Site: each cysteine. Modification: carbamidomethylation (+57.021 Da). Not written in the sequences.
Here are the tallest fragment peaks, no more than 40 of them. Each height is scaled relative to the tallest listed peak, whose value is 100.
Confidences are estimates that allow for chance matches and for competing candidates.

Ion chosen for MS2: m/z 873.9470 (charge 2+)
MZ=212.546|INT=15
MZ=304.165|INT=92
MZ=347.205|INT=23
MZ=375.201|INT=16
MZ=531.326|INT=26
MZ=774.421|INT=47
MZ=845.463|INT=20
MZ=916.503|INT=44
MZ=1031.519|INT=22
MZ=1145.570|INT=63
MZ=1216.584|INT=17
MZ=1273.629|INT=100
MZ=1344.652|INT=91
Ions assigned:
  304.17 b3+
  347.21 y3+
  531.33 y5+
  774.42 y7+
  845.46 y8+
  916.50 y9+
  1031.52 y10+
  1145.57 y11+
  1216.58 b13+
  1273.63 y13+
  1344.65 y14+
Putative peptide: FGVVAGANDAAGWLATAR - near certain
Modifications: none
Calculated mass: 1745.8849 Da
Error: -3.1 ppm
Explained intensity: 95%
Bond coverage: 10 of 17
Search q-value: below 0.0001
Protein match: Coenzyme F420-dependent N5,N10-methenyltetrahydromethanopterin reductase (RAM_30115, A0A9R0P1C6)
Residues: 8-25
Species: Amycolatopsis mediterranei
Observed mass: 1745.879 Da

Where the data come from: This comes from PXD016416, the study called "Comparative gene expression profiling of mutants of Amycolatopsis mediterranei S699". This sample is of Amycolatopsis mediterranei S699 origin. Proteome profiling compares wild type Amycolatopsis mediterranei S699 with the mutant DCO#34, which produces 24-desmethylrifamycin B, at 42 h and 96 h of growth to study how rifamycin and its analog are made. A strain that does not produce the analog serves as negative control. The sample: material: cells. Digestion enzyme: trypsin. The instrument in this experiment was Q Exactive.